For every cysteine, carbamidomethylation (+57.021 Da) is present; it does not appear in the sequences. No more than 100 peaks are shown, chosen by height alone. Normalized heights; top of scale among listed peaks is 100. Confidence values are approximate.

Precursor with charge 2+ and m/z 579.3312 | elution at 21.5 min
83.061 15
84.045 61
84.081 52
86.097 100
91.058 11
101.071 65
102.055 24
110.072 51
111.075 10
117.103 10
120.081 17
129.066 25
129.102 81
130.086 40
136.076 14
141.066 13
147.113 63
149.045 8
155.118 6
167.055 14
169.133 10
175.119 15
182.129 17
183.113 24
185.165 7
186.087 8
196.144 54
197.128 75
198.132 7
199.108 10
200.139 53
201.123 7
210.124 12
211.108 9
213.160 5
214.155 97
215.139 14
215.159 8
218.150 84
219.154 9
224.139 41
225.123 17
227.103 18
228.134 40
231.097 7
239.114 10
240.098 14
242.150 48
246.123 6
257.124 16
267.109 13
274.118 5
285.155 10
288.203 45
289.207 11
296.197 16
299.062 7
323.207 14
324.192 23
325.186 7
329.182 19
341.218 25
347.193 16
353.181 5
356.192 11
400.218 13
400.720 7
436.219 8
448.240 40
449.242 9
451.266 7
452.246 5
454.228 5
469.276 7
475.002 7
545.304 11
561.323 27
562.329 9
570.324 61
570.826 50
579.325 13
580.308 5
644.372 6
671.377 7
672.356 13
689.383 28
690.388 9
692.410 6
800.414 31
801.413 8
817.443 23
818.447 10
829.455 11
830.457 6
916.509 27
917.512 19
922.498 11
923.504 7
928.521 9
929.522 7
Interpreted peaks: 147.11: y1 +K, 218.15: y2 +A, 347.19: y3 +E, 448.24: y4 +T, 561.32: y5 +L, 689.38: y6 +Q, 817.44: y7 +Q, 916.51: y8 +V, 242.15: b2 +QL, 341.22: b3 +V, 469.28: b4 +Q, 129.10: y1-H2O, 130.09: y1-NH3, 200.14: y2-H2O, 201.12: y2-NH3, 329.18: y3-H2O, 671.38: y6-H2O, 672.36: y6-NH3, 800.41: y7-NH3, 400.22: y7-H2O++, 224.14: b2-H2O, 225.12: b2-NH3, 323.21: b3-H2O, 324.19: b3-NH3, 451.27: b4-H2O, 452.25: b4-NH3, 692.41: b6-H2O, 922.50: b8-H2O, 101.07: a1, 214.16: a2, 570.32: parent-H2O++, 579.33: parent++, 185.17: internal-LV-CO, 197.13: internal-LT-H2O, 213.16: internal-LV, 215.14: internal-LT, 231.10: internal-TE, 257.12: internal-QQ, 356.19: internal-VQQ, 84.05: imm E-H2O, 84.08: imm K-NH3, 86.10: imm L/I, 102.06: imm E, 198.13: internal-LT-H2O M+1, 215.16: a2 M+1, 219.15: y2 M+1, 400.72: y7-H2O++ M+1, 449.24: y4 M+1, 562.33: y5 M+1, 570.83: parent-H2O++ M+1, 690.39: y6 M+1, 801.41: y7-NH3 M+1, 818.45: y7 M+1, 917.51: y8 M+1, 923.50: b8-H2O M+1
Matches: {"QLVQQLTEAK": "99%"}
Error: +2.3 ppm; Matched intensity: 71%; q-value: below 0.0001; Protein: Membrane protein (VSAL_I2282, B6EJB2); Species: Aliivibrio salmonicida
Further peaks fit a co-eluting peptide: QVVGQVAADIR/2 at m/z 578.33, with 175.12: y1, 228.13: b2, 288.20: y2, 545.30: y5, 644.37: y6, 829.46: y8, 928.52: y9

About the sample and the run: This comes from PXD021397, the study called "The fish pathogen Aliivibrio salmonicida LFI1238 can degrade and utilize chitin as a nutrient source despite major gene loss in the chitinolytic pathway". Derived from Aliivibrio salmonicida LFI1238. The sample: strain: LFI1238; medium: minimal medium with 1% beta-chitin as sole carbon source; time: mid-exponential phase. The digesting enzyme was trypsin. For these measurements the instrument was Q Exactive and fragmentation was done by HCD.